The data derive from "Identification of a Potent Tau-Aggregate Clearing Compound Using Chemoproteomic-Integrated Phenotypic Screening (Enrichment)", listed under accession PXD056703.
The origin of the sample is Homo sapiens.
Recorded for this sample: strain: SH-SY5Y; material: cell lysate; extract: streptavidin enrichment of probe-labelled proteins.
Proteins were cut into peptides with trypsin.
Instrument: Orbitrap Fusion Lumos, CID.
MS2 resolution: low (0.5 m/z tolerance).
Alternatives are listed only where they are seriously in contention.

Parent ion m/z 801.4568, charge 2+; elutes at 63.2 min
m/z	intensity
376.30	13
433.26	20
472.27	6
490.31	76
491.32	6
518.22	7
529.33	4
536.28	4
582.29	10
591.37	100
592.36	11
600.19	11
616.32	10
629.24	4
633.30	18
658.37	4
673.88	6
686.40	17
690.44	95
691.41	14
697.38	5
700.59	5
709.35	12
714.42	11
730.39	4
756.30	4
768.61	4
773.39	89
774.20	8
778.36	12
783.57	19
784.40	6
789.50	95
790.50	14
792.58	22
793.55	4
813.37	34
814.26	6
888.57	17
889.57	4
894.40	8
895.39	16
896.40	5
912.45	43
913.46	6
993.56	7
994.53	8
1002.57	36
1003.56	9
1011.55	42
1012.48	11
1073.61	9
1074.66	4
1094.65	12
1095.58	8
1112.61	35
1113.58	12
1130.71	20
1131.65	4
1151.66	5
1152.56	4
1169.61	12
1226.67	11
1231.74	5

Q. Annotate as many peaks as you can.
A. {"y1 +K[TMT6plex]": 376.30, "y2 +G": 433.26, "y3 +G": 490.31, "y4 +T": 591.37, "y5 +V": 690.44, "y6 +V": 789.50, "y7 +V": 888.57, "y8 +N": 1002.57, "y9 +A": 1073.61, "y10 +G": 1130.71, "y11 +T": 1231.74, "y11^2": 616.32, "y12^2 +D": 673.88, "y13^2 +A": 709.35, "b6": 529.33, "b7 +A": 600.19, "b8 +N": 714.42, "b9 +V": 813.37, "b10 +V": 912.45, "b11 +V": 1011.55, "b12 +T": 1112.61, "b13 +G": 1169.61, "b14 +G": 1226.67, "b7-H2O": 582.29, "b8-NH3": 697.38, "b10-H2O": 894.40, "b10-NH3": 895.39, "b11-H2O": 993.56, "b11-NH3": 994.53, "b12-H2O": 1094.65, "b13-H2O": 1151.66, "p-H2O^2": 792.58, "y3+i": 491.32, "y4+i": 592.36, "y5+i": 691.41, "y6+i": 790.50, "b9+i": 814.26, "y7+i": 889.57, "b10-NH3+i": 896.40, "b10+i": 913.46, "y8+i": 1003.56, "b11+i": 1012.48, "y9+i": 1074.66, "b12+i": 1113.58, "y10+i": 1131.65}

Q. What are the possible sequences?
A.
1. AIADTGANVVVTGGK[TMT6plex] (99%)

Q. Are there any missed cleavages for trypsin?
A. Missed cleavages: none.

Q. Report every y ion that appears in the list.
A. y1, y2, y3, y4, y5, y6, y7, y8, y9, y10, y11, y12 and y13.

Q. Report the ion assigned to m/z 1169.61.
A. Assignment for m/z 1169.61: b13, i.e. the first 13 residues (AIADTGANVVVTG), charge 1+.